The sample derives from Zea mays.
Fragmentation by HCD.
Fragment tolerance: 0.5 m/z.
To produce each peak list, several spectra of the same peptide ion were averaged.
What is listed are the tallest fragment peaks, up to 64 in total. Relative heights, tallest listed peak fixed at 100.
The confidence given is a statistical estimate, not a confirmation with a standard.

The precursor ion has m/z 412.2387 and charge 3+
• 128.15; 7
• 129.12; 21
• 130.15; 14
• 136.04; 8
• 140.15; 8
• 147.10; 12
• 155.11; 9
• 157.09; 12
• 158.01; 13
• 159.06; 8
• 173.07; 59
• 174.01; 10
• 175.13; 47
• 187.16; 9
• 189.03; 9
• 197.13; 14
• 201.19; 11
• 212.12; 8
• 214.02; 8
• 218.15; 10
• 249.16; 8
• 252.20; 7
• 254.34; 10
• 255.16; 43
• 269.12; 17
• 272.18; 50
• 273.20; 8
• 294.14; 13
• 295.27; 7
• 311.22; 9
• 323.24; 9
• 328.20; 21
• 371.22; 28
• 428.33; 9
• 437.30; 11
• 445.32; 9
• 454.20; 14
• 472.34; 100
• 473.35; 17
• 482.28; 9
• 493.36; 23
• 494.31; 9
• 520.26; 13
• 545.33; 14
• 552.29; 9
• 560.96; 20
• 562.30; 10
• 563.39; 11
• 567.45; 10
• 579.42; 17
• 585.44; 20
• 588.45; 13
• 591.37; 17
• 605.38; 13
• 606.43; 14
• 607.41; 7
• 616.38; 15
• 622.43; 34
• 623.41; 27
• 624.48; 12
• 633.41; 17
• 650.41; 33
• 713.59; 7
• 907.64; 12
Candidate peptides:
- NGRPPGALTVPR - 99%
Chemical formula: C53H91N19O15 | Cleavages seen: 9 of 11 | Order not shown by the fragments: G2-R3
Fragment ions: 175.13 y1 +R, 272.18 y2 +P, 371.22 y3 +V, 472.34 y4 +T, 585.44 y5 +L, 713.59 y7 +GA, 907.64 y9 +PP, 560.96 y11^2 +GR, 328.20 b3 +NGR, 579.42 b6 +PPG, 650.41 b7 +A, 482.28 b10^2 +LTV, 255.16 y2-NH3, 155.11 b2-NH3, 311.22 b3-NH3, 473.35 y4 13C